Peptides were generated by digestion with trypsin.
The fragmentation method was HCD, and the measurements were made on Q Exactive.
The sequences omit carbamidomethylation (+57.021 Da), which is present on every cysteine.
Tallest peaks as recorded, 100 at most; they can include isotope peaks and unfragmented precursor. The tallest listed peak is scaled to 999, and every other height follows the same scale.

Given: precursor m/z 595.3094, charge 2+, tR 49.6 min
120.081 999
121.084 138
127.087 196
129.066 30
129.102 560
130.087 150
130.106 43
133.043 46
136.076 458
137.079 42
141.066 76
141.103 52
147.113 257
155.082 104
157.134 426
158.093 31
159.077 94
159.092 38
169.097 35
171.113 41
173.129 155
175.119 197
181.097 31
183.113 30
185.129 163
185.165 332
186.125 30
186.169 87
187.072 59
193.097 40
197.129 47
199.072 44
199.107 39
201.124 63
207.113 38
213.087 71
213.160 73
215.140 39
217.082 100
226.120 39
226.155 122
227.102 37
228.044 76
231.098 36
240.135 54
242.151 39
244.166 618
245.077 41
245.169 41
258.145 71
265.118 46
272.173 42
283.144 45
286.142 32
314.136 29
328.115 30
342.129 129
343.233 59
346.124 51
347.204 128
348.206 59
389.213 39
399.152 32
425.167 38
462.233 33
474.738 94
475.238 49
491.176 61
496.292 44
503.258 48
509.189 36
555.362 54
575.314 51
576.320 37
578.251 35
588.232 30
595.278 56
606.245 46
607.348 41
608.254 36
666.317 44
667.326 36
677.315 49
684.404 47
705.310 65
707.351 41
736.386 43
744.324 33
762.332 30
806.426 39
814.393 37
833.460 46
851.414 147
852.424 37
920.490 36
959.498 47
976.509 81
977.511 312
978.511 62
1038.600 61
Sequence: ALGPDETYVPK, 0.99
PTMs: none | Calculated mass: 1188.6027 Da | Matched intensity: 41% | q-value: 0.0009 | Specificity: one end was not made by the enzyme
Fragment annotation: {"244.166": "y2", "129.102": "y1-H2O", "136.076": "immonium Y", "157.134": "a2", "147.113": "y1", "185.129": "b2", "130.087": "y1-NH3", "851.414": "y7", "342.129": "int. PDE", "226.155": "y2-H2O", "474.738": "y8(2+)", "705.310": "int. PDETYV", "343.233": "y3", "346.124": "int. DET", "475.238": "y8(2+) M+1", "606.245": "int. PDETY", "666.317": "b7-H2O", "736.386": "y6", "130.106": "y1-H2O M+1", "137.079": "immonium Y M+1", "607.348": "y5", "245.169": "y2 M+1", "242.151": "b3", "852.424": "y7 M+1", "509.189": "int. DETY", "667.326": "b7-H2O M+1", "399.152": "int. GPDE", "328.115": "int. DET-H2O"}